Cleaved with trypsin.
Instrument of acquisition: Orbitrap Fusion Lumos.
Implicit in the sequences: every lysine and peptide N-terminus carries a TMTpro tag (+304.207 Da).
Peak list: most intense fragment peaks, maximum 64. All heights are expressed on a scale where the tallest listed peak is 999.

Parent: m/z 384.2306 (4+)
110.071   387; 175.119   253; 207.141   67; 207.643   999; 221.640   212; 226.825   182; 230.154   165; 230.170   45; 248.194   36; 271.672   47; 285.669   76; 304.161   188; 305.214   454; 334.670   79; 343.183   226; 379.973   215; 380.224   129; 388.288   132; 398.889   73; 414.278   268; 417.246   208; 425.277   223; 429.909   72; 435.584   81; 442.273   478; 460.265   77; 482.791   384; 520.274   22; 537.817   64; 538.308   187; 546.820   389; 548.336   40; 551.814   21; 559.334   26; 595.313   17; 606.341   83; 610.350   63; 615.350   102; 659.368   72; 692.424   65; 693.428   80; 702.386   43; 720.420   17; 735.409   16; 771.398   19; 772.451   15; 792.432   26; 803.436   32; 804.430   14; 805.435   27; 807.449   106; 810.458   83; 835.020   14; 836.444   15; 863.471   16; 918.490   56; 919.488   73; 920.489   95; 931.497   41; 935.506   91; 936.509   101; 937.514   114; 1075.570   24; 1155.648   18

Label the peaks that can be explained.
175.12 y1 +R
304.16 y2 +E
417.25 y3 +I
425.28 y4++ +K
482.79 y5++ +D
546.82 y6++ +Q
442.27 b1 +H
221.64 b1++
285.67 b2++ +Q
343.18 b3++ +D
559.33 b4++ +K
537.82 y6-H2O++
538.31 y6-NH3++
334.67 b3-NH3++
414.28 a1
379.97 prec-NH3++++
548.34 int. DK
110.07 Imm-H
305.21 cleaved tag
380.22 prec-NH3++++ 13C

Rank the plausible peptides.
HQDKIER
Confidence: high
Also possible: nothing close